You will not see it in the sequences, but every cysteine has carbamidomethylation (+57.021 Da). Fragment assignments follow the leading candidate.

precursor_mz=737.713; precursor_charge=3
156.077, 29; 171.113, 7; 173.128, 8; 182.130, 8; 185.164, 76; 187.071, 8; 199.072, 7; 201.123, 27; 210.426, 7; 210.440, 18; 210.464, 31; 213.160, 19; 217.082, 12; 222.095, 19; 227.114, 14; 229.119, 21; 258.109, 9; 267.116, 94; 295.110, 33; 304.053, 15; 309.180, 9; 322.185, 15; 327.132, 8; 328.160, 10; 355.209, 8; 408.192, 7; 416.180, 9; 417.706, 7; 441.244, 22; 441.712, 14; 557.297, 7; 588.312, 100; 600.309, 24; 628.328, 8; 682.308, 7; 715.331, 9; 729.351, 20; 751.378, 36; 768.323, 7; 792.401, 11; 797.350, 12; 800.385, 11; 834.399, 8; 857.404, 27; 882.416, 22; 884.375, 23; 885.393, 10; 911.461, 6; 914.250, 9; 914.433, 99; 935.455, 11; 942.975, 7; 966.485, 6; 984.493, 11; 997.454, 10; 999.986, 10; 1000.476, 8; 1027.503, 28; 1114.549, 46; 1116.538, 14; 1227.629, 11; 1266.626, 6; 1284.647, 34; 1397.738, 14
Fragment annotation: {"y3 +HAK": 355.209, "y6 +GTS": 600.309, "y7 +E": 729.351, "y8 +A": 800.385, "y9 +G": 857.404, "y10 +G": 914.433, "y11 +L": 1027.503, "y12 +S": 1114.549, "y13 +L": 1227.629, "y14 +G": 1284.647, "y15 +L": 1397.738, "y17++ +GE": 792.401, "y21++": 999.986, "b2 +VI": 213.160, "b5 +DTQ": 557.297, "b6 +A": 628.328, "b10": 984.493, "y2-NH3": 201.123, "y14-H2O": 1266.626, "b10-H2O": 966.485, "a2": 185.164, "int(LG)": 171.113, "int(GE)": 187.071, "int(DT-H2O)": 199.072, "int(DT)": 217.082, "int(ID)": 229.119, "int(AGE)": 258.109, "int(DTQA)": 416.180}
Best match: VIDTQAGELGLSLGGAEGTSHAK, 0.99
PTMs: none
Formula: C93H155N27O35
Monoisotopic mass: 2210.1179 Da
Bond coverage: 14 of 22
Measured neutral mass: 2210.117 Da
Residues the ladder does not order: V1-I2, D3-Q5, G7-E8, G18-S20, H21-K23

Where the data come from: Organism: Toxoplasma gondii. The study characterizes a predicted protein phosphatase 2A complex (PP2A-2) and Daughter Cell Scaffold proteins needed for cytokinetic abscission in Toxoplasma gondii tachyzoites. Co-immunoprecipitation of epitope-tagged PP2A-A2 (myc) and PP2A-C2 (Ty) from conditional knockdown strains, with the parental DiCre strain as control, was analysed by mass spectrometry to find interacting partners, in one biological replicate; the soluble input fraction was also analysed. Peptides were produced with trypsin as the protease. Measured on Q Exactive HF.